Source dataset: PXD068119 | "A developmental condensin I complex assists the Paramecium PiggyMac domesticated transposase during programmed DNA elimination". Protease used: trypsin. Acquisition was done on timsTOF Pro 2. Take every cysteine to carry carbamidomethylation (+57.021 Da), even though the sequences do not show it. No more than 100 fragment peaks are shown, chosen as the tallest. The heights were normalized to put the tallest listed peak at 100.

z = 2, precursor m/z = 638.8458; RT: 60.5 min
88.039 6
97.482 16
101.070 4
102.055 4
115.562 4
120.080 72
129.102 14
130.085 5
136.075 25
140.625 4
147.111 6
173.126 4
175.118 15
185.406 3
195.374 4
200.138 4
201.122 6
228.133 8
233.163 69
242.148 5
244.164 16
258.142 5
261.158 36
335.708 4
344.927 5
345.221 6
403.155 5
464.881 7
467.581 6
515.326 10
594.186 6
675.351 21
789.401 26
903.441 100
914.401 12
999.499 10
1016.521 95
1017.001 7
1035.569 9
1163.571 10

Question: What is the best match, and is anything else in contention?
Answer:
1) LFLNNCGLGIR - 0.99

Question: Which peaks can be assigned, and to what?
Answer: imm F = 120.080, y1+ = 175.118, int. LN-CO = 200.138, int. LN = 228.133, a2+ = 233.163, b2+ = 261.158, y3+ = 345.221, y5+ = 515.326, y6+ = 675.351, y7+ = 789.401, y8+ = 903.441, y9-NH3+ = 999.499, y9+ = 1016.521

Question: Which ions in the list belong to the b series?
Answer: b2.

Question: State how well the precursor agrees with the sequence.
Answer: The expected m/z is 638.8452, making the error +1.0 ppm.

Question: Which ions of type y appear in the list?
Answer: y1, y3, y5, y6, y7, y8 and y9.

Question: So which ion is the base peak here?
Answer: What appears at m/z 903.441 is y8+, namely the last 8 residues (NNCGLGIR), charge 1+.